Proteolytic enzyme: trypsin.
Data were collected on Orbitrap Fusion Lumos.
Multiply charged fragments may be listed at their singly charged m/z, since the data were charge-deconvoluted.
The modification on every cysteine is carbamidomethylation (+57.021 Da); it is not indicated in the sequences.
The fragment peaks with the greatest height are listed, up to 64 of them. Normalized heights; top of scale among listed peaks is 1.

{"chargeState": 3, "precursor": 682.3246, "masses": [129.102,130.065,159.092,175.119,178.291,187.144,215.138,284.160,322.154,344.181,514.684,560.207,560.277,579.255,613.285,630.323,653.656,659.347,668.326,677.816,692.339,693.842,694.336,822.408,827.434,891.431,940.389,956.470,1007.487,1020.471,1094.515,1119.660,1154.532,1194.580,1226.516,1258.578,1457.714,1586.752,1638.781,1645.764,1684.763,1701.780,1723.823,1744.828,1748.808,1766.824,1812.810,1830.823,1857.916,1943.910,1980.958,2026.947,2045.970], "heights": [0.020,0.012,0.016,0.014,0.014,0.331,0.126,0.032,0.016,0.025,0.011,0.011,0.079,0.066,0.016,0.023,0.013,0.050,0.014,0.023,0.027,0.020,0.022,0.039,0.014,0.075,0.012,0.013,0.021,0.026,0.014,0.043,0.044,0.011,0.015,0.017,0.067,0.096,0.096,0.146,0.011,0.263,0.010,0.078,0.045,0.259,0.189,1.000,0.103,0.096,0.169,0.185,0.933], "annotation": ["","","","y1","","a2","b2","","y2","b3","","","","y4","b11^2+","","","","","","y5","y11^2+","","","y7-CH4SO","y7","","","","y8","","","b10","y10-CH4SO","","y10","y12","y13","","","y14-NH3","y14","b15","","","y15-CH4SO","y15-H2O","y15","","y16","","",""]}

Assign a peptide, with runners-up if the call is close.
1. TLEDEAKTHEAQIQEM(ox)R: 99%

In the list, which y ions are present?
y1, y2, y4, y5, y7, y8, y10, y11, y12, y13, y14, y15 and y16.

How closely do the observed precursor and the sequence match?
m/z calculated: 682.3250. Resulting error: -0.6 ppm.

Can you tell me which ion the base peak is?
Peak at m/z 1830.823, assigned y15: the last 15 residues (EDEAKTHEAQIQEMR), charge 1+.

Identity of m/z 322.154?
The ion observed at m/z 322.154 is y2. It represents the last 2 residues (MR), charge 1+.